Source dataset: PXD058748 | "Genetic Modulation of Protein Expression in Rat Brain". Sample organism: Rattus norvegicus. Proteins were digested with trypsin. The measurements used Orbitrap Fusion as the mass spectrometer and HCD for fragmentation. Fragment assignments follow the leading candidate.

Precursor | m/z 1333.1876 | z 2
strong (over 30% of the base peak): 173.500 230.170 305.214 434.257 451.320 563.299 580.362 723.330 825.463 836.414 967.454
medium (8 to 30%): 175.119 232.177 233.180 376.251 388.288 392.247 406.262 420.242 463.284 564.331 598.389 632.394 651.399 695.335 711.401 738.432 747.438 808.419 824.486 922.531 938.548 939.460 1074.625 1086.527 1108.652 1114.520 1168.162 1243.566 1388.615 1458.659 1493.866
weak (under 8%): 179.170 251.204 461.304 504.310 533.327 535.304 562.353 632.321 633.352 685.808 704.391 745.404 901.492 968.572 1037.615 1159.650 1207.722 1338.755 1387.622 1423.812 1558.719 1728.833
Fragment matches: 305.214 = whole tag, 406.262 = a1, 434.257 = b1, 451.320 = y1, 535.304 = a2, 562.353 = y2-H2O, 563.299 = b2, 580.362 = y2, 651.399 = y3, 695.335 = a3, 723.330 = b3, 738.432 = y4, 808.419 = a4, 825.463 = y5, 836.414 = b4, 938.548 = y6, 939.460 = a5, 967.454 = b5, 1037.615 = y7, 1086.527 = a6, 1108.652 = y8, 1114.520 = b6, 1207.722 = y9, 1243.566 = b7, 1387.622 = b9, 1458.659 = b10
Best candidate: [+304.2071]-EEC[+57.0215]LMFESGAVAVLSSAEK[+304.2071]
Reliability: 0.99
PTMs: a TMTpro tag on the N-terminus, carbamidomethylation on C3 and a TMTpro tag on K19; Molecular formula: C103[13C]14H191N23[15N]4O38S2; Monoisotopic mass: 2664.3636 Da; Error: -1.1 ppm; Explained intensity: 59%; Backbone bonds with an ion: 17 of 18; Protein match: Synaptojanin-1 (Synj1, Q62910); Taxon: Rattus norvegicus; Measured neutral mass: 2664.361 Da; Residues the ladder does not order: S8-G9